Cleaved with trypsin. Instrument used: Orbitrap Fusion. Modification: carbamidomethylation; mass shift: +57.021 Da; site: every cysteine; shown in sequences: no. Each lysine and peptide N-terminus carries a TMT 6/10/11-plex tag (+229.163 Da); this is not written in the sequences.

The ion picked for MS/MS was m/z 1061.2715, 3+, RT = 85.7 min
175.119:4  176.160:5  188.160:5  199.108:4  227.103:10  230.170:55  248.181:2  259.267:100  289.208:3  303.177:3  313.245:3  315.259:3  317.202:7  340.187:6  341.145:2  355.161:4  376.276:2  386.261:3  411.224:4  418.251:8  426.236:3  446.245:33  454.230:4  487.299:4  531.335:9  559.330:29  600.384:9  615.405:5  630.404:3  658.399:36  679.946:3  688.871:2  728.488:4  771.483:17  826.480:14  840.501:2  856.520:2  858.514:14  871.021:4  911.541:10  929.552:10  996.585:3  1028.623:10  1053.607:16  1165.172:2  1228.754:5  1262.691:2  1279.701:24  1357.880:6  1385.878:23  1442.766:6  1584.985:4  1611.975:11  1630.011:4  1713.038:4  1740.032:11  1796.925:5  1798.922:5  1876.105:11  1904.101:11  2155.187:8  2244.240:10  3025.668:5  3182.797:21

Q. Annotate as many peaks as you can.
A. 175.12 y1; 303.18 y3; 487.30 y5; 600.38 y6; 826.48 y8; 996.59 y10; 1053.61 y11; 1279.70 y13; 1442.77 y14; 1796.93 y17; 317.20 b1; 446.25 b2; 559.33 b3; 658.40 b4; 771.48 b5; 858.51 b6; 929.55 b7; 1028.62 b8; 1385.88 b9; 1611.98 b11; 1740.03 b12; 840.50 b6-18; 911.54 b7-18; 289.21 a1; 418.25 a2; 531.34 a3; 630.40 a4; 1357.88 a9; 199.11 int PE-28; 227.10 int PE; 340.19 int LPE; 341.15 int PEGG; 355.16 int PEQ; 411.22 int PEIA; 454.23 int PEGGL; 615.41 int SAVK; 230.17 tag ion

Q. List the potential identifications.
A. SEIVISAVKPEQYPEGGLPEIALAGR [high]

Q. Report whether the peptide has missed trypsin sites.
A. It has none.

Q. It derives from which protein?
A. Probable GTP-binding protein EngB (engB, P38424), residues 6 to 31.

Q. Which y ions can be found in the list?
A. y1, y3, y5, y6, y8, y10, y11, y13, y14 and y17.